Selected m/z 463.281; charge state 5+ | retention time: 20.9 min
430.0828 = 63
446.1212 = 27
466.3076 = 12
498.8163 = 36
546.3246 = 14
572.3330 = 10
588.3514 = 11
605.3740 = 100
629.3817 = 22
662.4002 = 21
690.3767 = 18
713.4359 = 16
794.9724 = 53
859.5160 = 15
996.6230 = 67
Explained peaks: [(996.6230, "y9"), (498.8163, "y9++"), (713.4359, "y13++"), (794.9724, "y14++ +Y"), (605.3740, "y16+++ +PK")]
Hits:
* AASVVAPKYTSIKPLGDRVLVK (60%)
* anything else (40%)
Precursor neutral mass: 2311.369 Da

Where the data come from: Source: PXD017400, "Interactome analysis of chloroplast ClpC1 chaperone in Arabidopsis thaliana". This one is from Arabidopsis thaliana. Strep-Tactin XT affinity purification, SDS-PAGE, 6 gel slices per lane, in-gel trypsin digestion, nanoLC C18 100 min gradient, Q Exactive data-dependent MS/MS. Experimental condition: material: rosette leaf, StrepTactin affinity eluate. Digested with trypsin. Acquired on Q Exactive.